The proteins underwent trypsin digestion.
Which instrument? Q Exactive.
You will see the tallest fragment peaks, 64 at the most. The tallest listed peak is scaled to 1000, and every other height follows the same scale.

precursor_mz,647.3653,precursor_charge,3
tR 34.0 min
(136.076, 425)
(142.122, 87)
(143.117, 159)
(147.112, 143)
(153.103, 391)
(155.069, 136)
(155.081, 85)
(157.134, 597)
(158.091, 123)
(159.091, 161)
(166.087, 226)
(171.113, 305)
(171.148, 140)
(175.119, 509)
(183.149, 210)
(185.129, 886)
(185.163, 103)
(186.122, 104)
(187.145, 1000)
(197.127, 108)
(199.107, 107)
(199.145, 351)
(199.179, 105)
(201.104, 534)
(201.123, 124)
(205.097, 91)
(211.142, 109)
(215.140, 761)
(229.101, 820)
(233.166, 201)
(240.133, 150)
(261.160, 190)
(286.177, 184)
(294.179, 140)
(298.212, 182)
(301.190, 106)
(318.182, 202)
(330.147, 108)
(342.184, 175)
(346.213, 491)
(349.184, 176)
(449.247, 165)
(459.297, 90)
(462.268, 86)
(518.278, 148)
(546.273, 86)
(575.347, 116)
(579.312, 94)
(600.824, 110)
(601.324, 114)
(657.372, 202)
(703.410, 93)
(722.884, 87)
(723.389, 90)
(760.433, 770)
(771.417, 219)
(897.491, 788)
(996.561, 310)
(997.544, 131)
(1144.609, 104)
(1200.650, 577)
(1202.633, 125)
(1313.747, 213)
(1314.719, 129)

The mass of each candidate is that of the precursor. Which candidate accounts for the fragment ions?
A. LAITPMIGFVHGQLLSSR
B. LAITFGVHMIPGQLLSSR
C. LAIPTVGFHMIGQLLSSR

Which one? A, LAITPMIGFVHGQLLSSR. b and y ions with a match: 17 for A, 9 for B and 9 for C.

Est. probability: 99%
Peak labels:
  143.12 int. IG-CO
  157.13 a2
  158.09 y1-NH3
  171.11 int. IG
  175.12 y1
  185.13 b2
  187.15 int. IT-CO
  197.13 int. IT-H2O
  199.11 int. TP
  201.10 int. PM-CO
  201.12 int. LS
  205.10 int. GF
  215.14 int. IT
  229.10 int. PM
  286.18 int. AIT
  298.21 b3
  318.18 int. IGF
  330.15 int. TPM
  342.18 int. PMI
  349.18 y3
  449.25 y8++
  462.27 y4
  546.27 int. PMIGF
  575.35 y5
  600.82 y11++
  601.32 y11++ isotope
  657.37 y12++
  703.41 y6
  722.88 y13++
  723.39 y13++ isotope
  760.43 y7
  771.42 y14++
  897.49 y8
  996.56 y9
  1200.65 y11
  1313.75 y12